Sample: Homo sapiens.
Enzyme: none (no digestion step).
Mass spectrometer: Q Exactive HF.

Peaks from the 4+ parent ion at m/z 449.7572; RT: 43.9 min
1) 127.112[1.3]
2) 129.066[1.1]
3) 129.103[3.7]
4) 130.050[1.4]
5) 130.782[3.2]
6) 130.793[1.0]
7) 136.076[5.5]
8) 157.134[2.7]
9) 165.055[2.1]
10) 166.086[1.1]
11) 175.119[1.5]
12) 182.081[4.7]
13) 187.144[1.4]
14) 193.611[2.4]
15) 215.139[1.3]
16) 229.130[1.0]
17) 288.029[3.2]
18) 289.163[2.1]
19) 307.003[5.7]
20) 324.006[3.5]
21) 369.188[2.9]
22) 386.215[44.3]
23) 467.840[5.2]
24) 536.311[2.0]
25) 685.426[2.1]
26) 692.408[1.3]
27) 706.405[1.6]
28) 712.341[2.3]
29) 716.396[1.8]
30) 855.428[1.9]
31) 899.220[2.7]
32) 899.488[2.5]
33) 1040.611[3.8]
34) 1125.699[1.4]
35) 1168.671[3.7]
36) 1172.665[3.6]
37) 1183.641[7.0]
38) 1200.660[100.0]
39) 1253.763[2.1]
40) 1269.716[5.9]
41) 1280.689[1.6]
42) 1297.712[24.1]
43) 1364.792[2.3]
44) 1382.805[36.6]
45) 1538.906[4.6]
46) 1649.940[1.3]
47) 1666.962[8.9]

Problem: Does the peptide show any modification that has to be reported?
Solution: Yes; acetylation on the N-terminus.

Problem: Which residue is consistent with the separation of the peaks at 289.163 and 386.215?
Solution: They sit 97.052 apart, and that matches proline (P) (residue mass 97.053).

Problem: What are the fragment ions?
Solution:
130.050  b1
175.119  y1
193.611  y4 2+
289.163  y3
369.188  y4-NH3
386.215  y4
1172.665  a9
1183.641  b9-NH3
1200.660  b9
1269.716  a10
1280.689  b10-NH3
1297.712  b10
1538.906  y13
1649.940  y14-NH3
1666.962  y14

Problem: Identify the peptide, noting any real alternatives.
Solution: (ac)-SQFKRQRINPLPGGR
Match probability: 99%

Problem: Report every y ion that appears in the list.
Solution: y1, y3, y4, y13 and y14.

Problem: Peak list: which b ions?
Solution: b1, b9 and b10.

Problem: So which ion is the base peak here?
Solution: The m/z 1200.660 peak is b9, meaning the first 9 residues (SQFKRQRIN), charge 1+.